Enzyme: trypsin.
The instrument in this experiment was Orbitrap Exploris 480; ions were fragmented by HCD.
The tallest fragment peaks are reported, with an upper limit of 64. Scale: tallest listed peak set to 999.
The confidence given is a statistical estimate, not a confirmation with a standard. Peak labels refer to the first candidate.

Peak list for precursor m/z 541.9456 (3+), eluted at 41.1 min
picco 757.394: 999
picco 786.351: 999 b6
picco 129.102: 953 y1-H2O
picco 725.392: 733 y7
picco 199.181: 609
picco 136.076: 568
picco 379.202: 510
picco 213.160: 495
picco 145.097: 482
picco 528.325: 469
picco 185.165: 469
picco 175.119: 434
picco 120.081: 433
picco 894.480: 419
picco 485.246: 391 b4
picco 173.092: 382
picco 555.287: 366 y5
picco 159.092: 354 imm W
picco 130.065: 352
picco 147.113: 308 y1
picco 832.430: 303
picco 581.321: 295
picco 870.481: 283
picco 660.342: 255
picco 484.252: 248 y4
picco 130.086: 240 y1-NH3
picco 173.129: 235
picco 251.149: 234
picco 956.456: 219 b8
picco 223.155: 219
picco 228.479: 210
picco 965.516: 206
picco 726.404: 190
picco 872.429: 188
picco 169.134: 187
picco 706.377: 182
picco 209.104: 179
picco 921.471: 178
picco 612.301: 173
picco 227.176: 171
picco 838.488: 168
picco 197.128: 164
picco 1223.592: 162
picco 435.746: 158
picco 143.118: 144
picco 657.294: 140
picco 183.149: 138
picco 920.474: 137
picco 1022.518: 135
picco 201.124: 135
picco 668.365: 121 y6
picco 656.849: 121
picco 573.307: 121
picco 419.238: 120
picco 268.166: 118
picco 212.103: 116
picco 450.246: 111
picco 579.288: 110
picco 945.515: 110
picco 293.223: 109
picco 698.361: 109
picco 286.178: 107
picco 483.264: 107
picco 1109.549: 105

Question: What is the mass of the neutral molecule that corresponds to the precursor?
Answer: 1622.815 Da, where the mass equals 3 times (m/z − 1.00728).

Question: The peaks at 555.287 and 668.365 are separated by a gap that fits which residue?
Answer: They sit 113.078 apart, and that matches leucine or isoleucine (L/I) (residue mass 113.084).

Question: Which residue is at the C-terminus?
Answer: Lysine (K).

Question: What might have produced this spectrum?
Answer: ERAQWDIGIAHAEK, 99%

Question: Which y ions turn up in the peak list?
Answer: y1, y4, y5, y6 and y7.